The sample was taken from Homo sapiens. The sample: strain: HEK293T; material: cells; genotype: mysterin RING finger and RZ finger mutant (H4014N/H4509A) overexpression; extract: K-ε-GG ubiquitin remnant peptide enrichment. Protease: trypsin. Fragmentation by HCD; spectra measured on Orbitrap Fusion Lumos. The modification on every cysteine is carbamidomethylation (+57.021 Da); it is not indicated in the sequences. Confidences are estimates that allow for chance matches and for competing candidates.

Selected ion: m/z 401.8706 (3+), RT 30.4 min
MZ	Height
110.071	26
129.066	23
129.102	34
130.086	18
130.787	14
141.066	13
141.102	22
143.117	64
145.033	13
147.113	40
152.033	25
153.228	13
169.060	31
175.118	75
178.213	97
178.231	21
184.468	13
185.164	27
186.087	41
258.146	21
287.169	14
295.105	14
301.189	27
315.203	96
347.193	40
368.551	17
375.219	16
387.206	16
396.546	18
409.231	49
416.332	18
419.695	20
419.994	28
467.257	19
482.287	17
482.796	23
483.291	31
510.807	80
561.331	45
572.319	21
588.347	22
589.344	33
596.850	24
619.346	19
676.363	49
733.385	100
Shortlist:
1) GQDGIGSK(gg)AEK	0.99
Monoisotopic mass: 1202.5891 Da | Precursor mass error: +0.7 ppm | Taxon: Homo sapiens
Assigned peaks: 147.113 (y1); 347.193 (y3); 676.363 (y5); 733.385 (y6); 186.087 (b2); 129.102 (y1-18); 130.086 (y1-17); 258.146 (y2-18); 169.060 (b2-17)